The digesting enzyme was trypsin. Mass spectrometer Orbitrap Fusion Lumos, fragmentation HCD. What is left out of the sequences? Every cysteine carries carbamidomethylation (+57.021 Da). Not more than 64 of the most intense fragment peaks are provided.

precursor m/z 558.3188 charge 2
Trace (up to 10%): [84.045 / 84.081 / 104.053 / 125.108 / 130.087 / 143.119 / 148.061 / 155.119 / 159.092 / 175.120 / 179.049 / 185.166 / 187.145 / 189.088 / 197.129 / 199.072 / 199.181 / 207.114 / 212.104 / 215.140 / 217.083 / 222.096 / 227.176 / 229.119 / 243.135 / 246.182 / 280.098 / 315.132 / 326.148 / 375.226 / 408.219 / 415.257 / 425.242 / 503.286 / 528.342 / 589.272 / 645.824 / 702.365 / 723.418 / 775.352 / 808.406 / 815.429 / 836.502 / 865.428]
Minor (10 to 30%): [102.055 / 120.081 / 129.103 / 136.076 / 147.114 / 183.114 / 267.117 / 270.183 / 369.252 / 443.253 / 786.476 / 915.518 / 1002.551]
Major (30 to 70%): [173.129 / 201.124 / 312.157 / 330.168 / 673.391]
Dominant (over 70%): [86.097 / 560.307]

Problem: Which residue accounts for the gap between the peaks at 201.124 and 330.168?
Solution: gap=129.044; residue=glutamate (E); residue mass=129.043

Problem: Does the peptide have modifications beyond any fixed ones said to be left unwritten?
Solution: Negative.

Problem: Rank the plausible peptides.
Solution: LSELLGQEVK
Confidence in the match: secure, 99%
Competing matches: none

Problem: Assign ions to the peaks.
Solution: 147.114 y1 | 246.182 y2 | 375.226 y3 | 503.286 y4 | 560.307 y5 | 673.391 y6 | 786.476 y7 | 915.518 y8 | 1002.551 y9 | 201.124 b2 | 330.168 b3 | 443.253 b4 | 129.103 y1-H2O | 130.087 y1-NH3 | 183.114 b2-H2O | 312.157 b3-H2O | 425.242 b4-H2O | 173.129 a2 | 415.257 a4 | 189.088 int SE-CO | 199.072 int SE-H2O | 199.181 int LL-CO | 215.140 int EL-CO | 217.083 int SE | 227.176 int LL | 229.119 int EV | 243.135 int EL | 315.132 int GQE | 84.045 imm. E-H2O | 84.081 imm. K-NH3 | 86.097 imm. L/I | 102.055 imm. E

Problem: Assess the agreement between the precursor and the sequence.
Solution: Against the calculated m/z of 558.3190, the error is -0.3 ppm.

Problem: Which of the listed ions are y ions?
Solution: y1, y2, y3, y4, y5, y6, y7, y8 and y9.

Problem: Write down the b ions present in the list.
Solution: b2, b3 and b4.